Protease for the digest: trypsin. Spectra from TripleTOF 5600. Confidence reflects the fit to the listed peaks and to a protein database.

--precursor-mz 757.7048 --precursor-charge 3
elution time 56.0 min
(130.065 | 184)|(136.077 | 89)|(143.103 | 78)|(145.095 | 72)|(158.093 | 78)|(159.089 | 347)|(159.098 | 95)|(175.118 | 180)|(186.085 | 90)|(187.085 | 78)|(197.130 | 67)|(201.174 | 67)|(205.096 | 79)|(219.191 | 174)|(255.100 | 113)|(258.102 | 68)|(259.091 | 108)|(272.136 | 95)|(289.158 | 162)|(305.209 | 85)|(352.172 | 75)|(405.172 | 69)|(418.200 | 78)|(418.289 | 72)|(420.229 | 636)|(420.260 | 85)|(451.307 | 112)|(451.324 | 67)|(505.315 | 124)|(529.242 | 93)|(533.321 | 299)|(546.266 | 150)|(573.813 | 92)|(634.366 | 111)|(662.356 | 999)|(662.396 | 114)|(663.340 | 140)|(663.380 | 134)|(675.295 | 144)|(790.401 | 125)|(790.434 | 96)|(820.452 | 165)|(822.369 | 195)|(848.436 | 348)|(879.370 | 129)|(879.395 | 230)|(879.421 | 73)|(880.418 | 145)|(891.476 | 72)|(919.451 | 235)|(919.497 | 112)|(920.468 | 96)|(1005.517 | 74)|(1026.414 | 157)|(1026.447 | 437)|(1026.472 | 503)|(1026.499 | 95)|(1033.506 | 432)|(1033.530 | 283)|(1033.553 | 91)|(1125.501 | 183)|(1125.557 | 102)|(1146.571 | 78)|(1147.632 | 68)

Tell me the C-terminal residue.
Arginine, R.

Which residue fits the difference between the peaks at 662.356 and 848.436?
Gap: 186.080 | Match: tryptophan (W) | Residue mass: 186.079

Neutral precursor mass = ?
2270.093 Da, i.e. (m/z − 1.00728) × 3.

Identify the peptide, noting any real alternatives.
[iTRAQ8plex]-DIEWANLVFGFEQENR
Reliability: confident, 99%

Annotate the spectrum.
y1-NH3+ (158.093), imm(W) (159.089), y1+ (175.118), internal AN (186.085), internal FG (205.096), y2-NH3+ (272.136), y2+ (289.158), intact tag (305.209), internal FEQ (405.172), y3+ (418.200), y4-NH3+ (529.242), b2+ (533.321), y4+ (546.266), a3+ (634.366), b3+ (662.356), y5+ (675.295), a4+ (820.452), y6+ (822.369), b4+ (848.436), y7+ (879.395), b5+ (919.497), y8+ (1026.472), b6+ (1033.530)

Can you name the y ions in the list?
y1, y2, y3, y4, y5, y6, y7 and y8.